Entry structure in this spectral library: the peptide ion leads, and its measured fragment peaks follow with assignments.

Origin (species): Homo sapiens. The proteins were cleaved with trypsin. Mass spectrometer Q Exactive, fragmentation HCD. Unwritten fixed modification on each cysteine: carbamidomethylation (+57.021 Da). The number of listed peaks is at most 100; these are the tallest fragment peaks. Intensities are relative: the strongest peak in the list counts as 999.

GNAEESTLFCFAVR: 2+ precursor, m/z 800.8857
120.082 270 imm. F
129.104 238
136.077 125
147.078 82
147.115 86
157.135 146
172.074 327 b2
175.074 92
175.121 365 y1
185.131 287
186.090 94
198.090 100
199.184 104
201.092 140
201.122 142
216.099 168
218.153 84
243.107 233 b3
244.094 215
254.152 120
270.149 644
272.166 217
288.159 647
298.143 92
298.217 102
327.135 106
331.207 84
338.189 302
339.188 96
341.187 269
345.225 102 y3
355.132 87 b4-NH3
356.161 117
357.159 84
358.143 121
359.197 999
361.200 87
383.203 93
413.189 150
444.253 800
452.228 98
454.271 198
469.240 146
470.213 473
472.284 229
540.280 93
541.273 95
558.293 266
564.285 718
583.305 113
584.246 95
598.333 115
638.263 92
652.335 313 y5
653.329 96
655.296 134
663.317 91
663.832 107
692.379 135
763.410 168
764.425 183
765.406 81
766.354 83
771.402 87
783.394 113
784.358 245 b8-H2O
854.921 99
855.424 117
863.435 81
863.949 91
892.447 111
893.460 147
898.447 103
906.961 154
907.457 370
912.489 283 y7
913.476 114
963.500 145
963.995 244
993.515 196
994.505 311
995.526 192 y8-H2O
1013.530 248 y8
1014.519 106
1059.589 131
1100.572 461 y9
1101.562 263
1140.581 132
1141.603 192
1142.582 137
1229.623 324 y10
1230.608 181
1254.610 132
1255.642 285
1325.663 141
1326.671 419
1358.631 112 y11
1439.727 124
1440.705 121
1598.800 100
Certainty: confident